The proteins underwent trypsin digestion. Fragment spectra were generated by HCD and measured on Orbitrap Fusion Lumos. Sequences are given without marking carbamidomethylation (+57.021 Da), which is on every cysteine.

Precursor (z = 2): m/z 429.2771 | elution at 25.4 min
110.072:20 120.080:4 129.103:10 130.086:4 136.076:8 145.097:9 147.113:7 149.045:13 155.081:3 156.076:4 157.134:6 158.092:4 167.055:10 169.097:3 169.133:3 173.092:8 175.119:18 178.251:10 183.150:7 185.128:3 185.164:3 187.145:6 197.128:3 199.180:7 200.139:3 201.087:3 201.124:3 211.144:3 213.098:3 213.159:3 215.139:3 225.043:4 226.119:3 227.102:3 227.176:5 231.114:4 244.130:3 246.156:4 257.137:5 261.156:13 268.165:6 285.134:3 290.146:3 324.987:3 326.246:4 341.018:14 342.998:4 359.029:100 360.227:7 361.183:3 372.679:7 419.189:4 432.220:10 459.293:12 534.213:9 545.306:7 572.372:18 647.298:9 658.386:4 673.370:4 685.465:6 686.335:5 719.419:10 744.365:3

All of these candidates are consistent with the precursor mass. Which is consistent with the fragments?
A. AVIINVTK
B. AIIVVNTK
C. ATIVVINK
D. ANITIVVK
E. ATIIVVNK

Select E (ATIIVVNK).

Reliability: secure, 99%
Fragment assignments: y1-H2O at 129.10 | y1-NH3 at 130.09 | a2 at 145.10 | y1 at 147.11 | b2-H2O at 155.08 | b2 at 173.09 | y2-NH3 at 244.13 | y2 at 261.16 | b3-H2O at 268.17 | y3 at 360.23 | y4 at 459.29 | y5 at 572.37 | y6 at 685.47
Probably mixed in: EALLAADR [z=2] - y1 at 175.12 | b2 at 201.09 | y2 at 290.15 | y3 at 361.18 | y4 at 432.22 | y5 at 545.31 | y6 at 658.39